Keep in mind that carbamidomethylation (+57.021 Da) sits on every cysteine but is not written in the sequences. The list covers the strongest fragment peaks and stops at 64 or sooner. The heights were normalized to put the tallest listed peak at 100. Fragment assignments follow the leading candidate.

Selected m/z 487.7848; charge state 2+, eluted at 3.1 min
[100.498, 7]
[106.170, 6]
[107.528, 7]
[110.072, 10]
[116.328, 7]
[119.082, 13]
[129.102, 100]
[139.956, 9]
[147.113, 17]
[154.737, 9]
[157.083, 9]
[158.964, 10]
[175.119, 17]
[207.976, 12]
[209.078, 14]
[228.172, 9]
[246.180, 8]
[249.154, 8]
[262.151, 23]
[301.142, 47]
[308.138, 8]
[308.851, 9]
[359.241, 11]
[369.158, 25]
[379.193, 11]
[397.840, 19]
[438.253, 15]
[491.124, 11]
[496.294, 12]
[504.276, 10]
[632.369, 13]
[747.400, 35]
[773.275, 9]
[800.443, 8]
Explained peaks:
- y1, 175.119
- y2, 262.151
- y4, 504.276
- y5, 632.369
- y6, 747.400
- y7^2, 438.253
- b2, 228.172
- b7, 800.443
Suggested sequence: VKDKLESR
ID confidence: 99%
Could also be: none close
PTMs: none | Chemical formula: C41H75N13O14 | Calculated monoisotopic mass: 973.5556 Da | Precursor error: -0.6 ppm | Bonds covered: 6 of 7 | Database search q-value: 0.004 | Species: Salmo salar | Observed mass: 973.555 Da | Order not shown by the fragments: L5-E6

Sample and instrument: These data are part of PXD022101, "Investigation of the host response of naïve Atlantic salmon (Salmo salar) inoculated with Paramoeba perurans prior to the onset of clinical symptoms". Material from Salmo salar was analysed. Serum diluted in Tris/SDS buffer, reduced with DTT, FASP clean-up, iodoacetamide alkylation, trypsin digestion, C18 StageTip desalting; 60 min C18 nanoLC gradient, Q Exactive data-dependent top-12 HCD, label-free. Recorded for this sample: material: blood serum. The digest was prepared with trypsin. The instrument was Q Exactive, and the fragmentation method was HCD.